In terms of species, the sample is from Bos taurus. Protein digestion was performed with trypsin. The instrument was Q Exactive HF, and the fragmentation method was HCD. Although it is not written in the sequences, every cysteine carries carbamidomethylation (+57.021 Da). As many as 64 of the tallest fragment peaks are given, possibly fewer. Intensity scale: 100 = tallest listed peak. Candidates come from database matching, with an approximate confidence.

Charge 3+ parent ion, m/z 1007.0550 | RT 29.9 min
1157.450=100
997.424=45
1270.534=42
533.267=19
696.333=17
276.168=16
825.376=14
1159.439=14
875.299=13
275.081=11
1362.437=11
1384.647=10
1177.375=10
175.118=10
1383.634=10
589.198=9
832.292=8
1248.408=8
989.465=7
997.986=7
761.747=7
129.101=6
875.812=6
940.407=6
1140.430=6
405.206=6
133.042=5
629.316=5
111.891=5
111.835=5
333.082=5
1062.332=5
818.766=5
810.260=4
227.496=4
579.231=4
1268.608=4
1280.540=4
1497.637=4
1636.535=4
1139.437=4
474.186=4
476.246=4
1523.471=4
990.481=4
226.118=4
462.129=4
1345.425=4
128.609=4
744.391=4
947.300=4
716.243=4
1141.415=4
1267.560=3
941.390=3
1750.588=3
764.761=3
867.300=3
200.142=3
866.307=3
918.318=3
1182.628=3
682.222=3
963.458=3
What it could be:
- DKDDDGGEDDDANCNLICGDEYGAETR 99%
Error: +2.3 ppm; Share of listed intensity explained: 77%; Backbone bonds with an ion: 19 of 26; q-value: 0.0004; Protein: ATP-dependent RNA helicase A (DHX9, Q28141); Organism: Bos taurus; Measured neutral mass: 3018.143 Da; Order taken from the database: D1-D4, D5-E8
Fragment annotation: immonium C(cam) at 133.042; y1 at 175.118; b2-H2O at 226.118; int(NC) at 275.081; y2 at 276.168; y3 at 405.206; int(CGDE) at 462.129; b4 at 474.186; y4 at 476.246; y5 at 533.267; y10++ at 579.231; b11++ at 589.198; y6 at 696.333; b14++ at 761.747; b15-NH3++ at 810.260; b15++ at 818.766; y7 at 825.376; b8 at 832.292; b16-H2O++ at 866.307; b16++ at 875.299; y8 at 940.407; y9 at 997.424; b10 at 1062.332; y10-H2O at 1139.437; y10-NH3 at 1140.430; y10 at 1157.450; b11 at 1177.375; b12 at 1248.408; y11 at 1270.534; b13-NH3 at 1345.425; b13 at 1362.437; y12 at 1383.634; y12 isotope at 1384.647; y13 at 1497.637; b15 at 1636.535